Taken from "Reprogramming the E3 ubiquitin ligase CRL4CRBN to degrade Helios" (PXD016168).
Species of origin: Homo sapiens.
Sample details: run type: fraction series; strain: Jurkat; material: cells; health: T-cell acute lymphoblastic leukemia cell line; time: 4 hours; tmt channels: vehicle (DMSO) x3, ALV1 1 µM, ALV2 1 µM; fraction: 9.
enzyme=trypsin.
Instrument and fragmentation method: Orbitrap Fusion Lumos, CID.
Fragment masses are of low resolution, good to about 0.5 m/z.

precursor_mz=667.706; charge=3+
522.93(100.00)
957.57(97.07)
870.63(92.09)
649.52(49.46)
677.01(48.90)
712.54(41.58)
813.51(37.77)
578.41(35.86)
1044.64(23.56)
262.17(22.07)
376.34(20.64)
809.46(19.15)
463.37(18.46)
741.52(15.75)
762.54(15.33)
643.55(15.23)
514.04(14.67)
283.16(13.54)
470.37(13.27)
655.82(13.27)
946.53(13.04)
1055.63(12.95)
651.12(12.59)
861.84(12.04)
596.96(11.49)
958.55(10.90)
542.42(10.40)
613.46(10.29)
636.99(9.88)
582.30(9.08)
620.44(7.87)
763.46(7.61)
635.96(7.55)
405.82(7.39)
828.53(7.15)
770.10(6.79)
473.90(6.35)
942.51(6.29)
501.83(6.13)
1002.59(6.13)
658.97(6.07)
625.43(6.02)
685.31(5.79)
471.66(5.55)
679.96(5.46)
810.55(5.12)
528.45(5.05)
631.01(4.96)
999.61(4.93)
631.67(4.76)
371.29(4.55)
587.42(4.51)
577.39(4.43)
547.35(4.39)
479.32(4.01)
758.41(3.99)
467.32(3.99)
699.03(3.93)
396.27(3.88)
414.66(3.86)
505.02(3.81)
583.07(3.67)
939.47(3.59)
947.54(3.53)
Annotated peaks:
y1 +K[TMT6plex]	376.34
y2 +S	463.37
y3 +D	578.41
y4 +A	649.52
y5 +L	762.54
y8 +PGQ	1044.64
y8(2+)	522.93
y9(2+) +E	587.42
y10(2+) +S	631.01
b3 +[TMT6plex]-QAL	542.42
b4 +A	613.46
b5 +Q	741.52
b6 +S	828.53
b7 +E	957.57
b7(2+)	479.32
b10(2+) +PGQ	620.44
b11(2+) +L	677.01
b12(2+) +A	712.54
b13(2+) +D	770.10
b14(2+) +S	813.51
y8-H2O(2+)	514.04
b7-H2O(2+)	470.37
b9-H2O(2+)	547.35
y5 iso1	763.46
b7 iso1	958.55
Sequences that fit: {"[TMT6plex]-QALAQSEPGQLADSK[TMT6plex]": 0.99}
Modified residues: a TMT 6/10/11-plex tag on the N-terminus and a TMT 6/10/11-plex tag on K15
Theoretical neutral mass: 2000.0944 Da
Share of listed intensity explained: 61%
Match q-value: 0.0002
Protein: DNA annealing helicase and endonuclease ZRANB3 (ZRANB3, Q5FWF4)
Residues: 687-701
Taxon: Homo sapiens
Neutral mass: 2000.096 Da